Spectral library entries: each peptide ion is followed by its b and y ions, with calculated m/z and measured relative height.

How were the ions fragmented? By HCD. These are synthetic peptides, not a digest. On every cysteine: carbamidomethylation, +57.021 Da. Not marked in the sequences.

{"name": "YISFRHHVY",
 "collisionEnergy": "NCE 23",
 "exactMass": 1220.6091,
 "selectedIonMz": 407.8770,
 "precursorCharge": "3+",
 "mzs": [473.238, 529.780, 182.081, 471.241, 520.775, 277.155, 281.150, 804.415, 418.208, 429.722],
 "intensities": [100, 58, 19, 9, 8, 5, 4, 3, 2, 1],
 "label": ["y7(2+)", "y8(2+)", "y1", "b7(2+)", "b8(2+)", "b2", "y2", "b6", "y3", "y6(2+)"]}

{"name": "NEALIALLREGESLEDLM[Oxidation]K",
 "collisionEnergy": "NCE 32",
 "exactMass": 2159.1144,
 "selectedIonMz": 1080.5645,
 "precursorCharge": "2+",
 "mzs": [315.130, 428.214, 294.148, 407.232, 244.093, 522.259, 612.335, 147.113, 851.418, 1309.711, 541.298, 994.604, 725.419, 1753.897, 1123.647, 651.302, 1023.543, 877.452],
 "intensities": [100, 80, 77, 58, 43, 31, 27, 24, 23, 23, 22, 17, 12, 12, 11, 10, 9, 9],
 "label": ["b3", "b4", "y2", "y3", "b2", "y4", "b6", "y1", "y7", "b12", "b5", "b9", "b7", "b16", "b10", "y5", "y18(2+)", "b16(2+)"]}

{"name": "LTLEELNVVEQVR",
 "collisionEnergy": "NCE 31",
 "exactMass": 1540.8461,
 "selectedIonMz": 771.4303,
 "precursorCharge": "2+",
 "mzs": [843.468, 630.357, 956.552, 1085.595, 215.139, 1214.638, 531.289, 175.119, 729.425, 586.308, 1327.722, 402.246, 457.266, 274.187, 813.435, 912.504],
 "intensities": [100, 75, 63, 54, 50, 45, 41, 37, 27, 21, 17, 17, 15, 11, 8, 7],
 "label": ["y7", "y5", "y8", "y9", "b2", "y10", "y4", "y1", "y6", "b5", "y11", "y3", "b4", "y2", "b7", "b8"]}

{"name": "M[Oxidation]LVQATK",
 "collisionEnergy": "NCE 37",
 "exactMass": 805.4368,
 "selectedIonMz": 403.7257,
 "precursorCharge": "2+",
 "mzs": [147.113, 319.198, 248.160, 546.325, 447.256, 261.127, 360.195, 659.409],
 "intensities": [100, 41, 37, 33, 20, 13, 9, 4],
 "label": ["y1", "y3", "y2", "y5", "y4", "b2", "b3", "y6"]}